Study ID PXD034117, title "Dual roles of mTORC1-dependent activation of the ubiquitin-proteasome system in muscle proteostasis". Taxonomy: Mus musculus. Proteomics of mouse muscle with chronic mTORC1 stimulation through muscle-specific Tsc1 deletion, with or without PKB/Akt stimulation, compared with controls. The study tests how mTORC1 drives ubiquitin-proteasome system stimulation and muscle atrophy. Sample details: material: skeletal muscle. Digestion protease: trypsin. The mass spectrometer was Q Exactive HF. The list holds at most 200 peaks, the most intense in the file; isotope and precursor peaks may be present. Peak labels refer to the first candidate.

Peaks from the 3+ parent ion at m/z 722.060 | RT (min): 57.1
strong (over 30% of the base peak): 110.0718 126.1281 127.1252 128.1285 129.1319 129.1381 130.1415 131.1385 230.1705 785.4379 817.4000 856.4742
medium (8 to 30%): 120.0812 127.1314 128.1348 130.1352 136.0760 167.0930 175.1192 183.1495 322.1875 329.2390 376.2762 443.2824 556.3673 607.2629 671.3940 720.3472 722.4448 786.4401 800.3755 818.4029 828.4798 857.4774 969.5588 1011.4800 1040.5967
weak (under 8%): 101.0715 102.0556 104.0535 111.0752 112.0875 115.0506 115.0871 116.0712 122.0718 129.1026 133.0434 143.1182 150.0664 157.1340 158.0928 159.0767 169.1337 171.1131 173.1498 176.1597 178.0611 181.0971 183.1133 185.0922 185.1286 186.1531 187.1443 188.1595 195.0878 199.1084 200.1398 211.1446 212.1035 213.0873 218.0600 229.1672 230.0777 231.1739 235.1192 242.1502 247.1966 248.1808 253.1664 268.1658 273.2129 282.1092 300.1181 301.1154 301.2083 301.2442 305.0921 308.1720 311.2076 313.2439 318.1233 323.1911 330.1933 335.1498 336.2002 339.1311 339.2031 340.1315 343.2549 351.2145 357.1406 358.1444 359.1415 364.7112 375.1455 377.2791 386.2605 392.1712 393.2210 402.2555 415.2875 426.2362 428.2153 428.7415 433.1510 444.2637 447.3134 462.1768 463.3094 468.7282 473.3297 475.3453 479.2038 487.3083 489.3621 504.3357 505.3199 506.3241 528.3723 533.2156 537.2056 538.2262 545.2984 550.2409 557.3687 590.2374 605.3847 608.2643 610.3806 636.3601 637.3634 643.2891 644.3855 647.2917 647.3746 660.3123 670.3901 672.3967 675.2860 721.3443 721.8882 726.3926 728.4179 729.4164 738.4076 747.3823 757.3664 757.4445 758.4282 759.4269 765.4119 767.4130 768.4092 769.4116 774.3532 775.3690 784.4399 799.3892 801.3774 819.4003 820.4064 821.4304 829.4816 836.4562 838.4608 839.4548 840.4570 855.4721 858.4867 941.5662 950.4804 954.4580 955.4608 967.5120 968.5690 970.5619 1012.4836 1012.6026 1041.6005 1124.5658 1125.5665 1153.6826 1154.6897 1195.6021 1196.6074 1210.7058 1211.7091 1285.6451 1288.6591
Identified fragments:
m/z 110.0718: immonium H
m/z 111.0752: immonium H M+1
m/z 112.0875: immonium R-NH3
m/z 115.0506: GG internal
m/z 126.1281: reporter ion
m/z 127.1252: reporter ion
m/z 127.1314: reporter ion
m/z 128.1285: reporter ion
m/z 128.1348: reporter ion
m/z 129.1319: reporter ion
m/z 129.1381: reporter ion
m/z 130.1352: reporter ion
m/z 130.1415: reporter ion
m/z 131.1385: reporter ion
m/z 133.0434: immonium C(cam)
m/z 143.1182: LG-CO internal
m/z 157.1340: AI-CO internal
m/z 158.0928: y1-NH3
m/z 159.0767: AS internal
m/z 167.0930: GH-CO internal
m/z 171.1131: LG internal
m/z 175.1192: y1
m/z 183.1495: PL-CO internal
m/z 185.1286: AI internal
m/z 195.0878: GH internal
m/z 211.1446: PL internal
m/z 218.0600: GC(+57.02) internal
m/z 230.0777: DGG internal
m/z 230.1705: whole tag
m/z 231.1739: whole tag M+1
m/z 235.1192: HP internal
m/z 242.1502: GAI internal
m/z 268.1658: PLG internal
m/z 301.1154: DGGA internal
m/z 301.2442: a1
m/z 305.0921: SGC(+57.02) internal
m/z 308.1720: LGH internal
m/z 318.1233: y2-NH3
m/z 329.2390: b1
m/z 335.1498: y2
m/z 339.2031: PLGA internal
m/z 375.1455: y3-NH3
m/z 392.1712: y3
m/z 415.2875: a2
m/z 426.2362: PLGAS internal
m/z 443.2824: b2
m/z 462.1768: y4-NH3
m/z 468.7282: y9-H2O^2+
m/z 479.2038: y4
m/z 528.3723: a3
m/z 533.2156: y5-NH3
m/z 550.2409: y5
m/z 556.3673: b3
m/z 557.3687: b3 M+1
m/z 590.2374: y6-NH3
m/z 607.2629: y6
m/z 608.2643: y6 M+1
m/z 671.3940: b4
m/z 672.3967: b4 M+1
m/z 720.3472: y7
m/z 721.3443: y7 M+1
m/z 728.4179: b5
m/z 729.4164: b5 M+1
m/z 747.3823: y16^2+
m/z 757.4445: a6
m/z 785.4379: b6
m/z 786.4401: b6 M+1
m/z 799.3892: y8-H2O
m/z 800.3755: y8-NH3
m/z 801.3774: y8-NH3 M+1
m/z 817.4000: y8
m/z 818.4029: y8 M+1
m/z 819.4003: y8 M+2
m/z 820.4064: y8 M+3
m/z 828.4798: a7
m/z 829.4816: a7 M+1
m/z 838.4608: b7-H2O
m/z 839.4548: b7-NH3
m/z 840.4570: b7-NH3 M+1
m/z 856.4742: b7
m/z 857.4774: b7 M+1
m/z 858.4867: b7 M+2
m/z 941.5662: a8
m/z 954.4580: y9
m/z 955.4608: y9 M+1
m/z 969.5588: b8
m/z 970.5619: b8 M+1
m/z 1011.4800: y10
m/z 1012.4836: y10 M+1
m/z 1012.6026: a9
m/z 1040.5967: b9
m/z 1041.6005: b9 M+1
m/z 1124.5658: y11
m/z 1125.5665: y11 M+1
m/z 1153.6826: b10
m/z 1154.6897: b10 M+1
m/z 1195.6021: y12
m/z 1196.6074: y12 M+1
m/z 1210.7058: b11
m/z 1211.7091: b11 M+1
Best match: (+229.16)-VNIDGGAIALGHPLGASGC(+57.02)R (0.99)
Mods: a TMT 6/10/11-plex tag on the N-terminus and carbamidomethylation on C19 | Calculated mass: 2163.1422 Da | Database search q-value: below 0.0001 | Organism: Mus musculus | Residues whose order the peaks leave open: none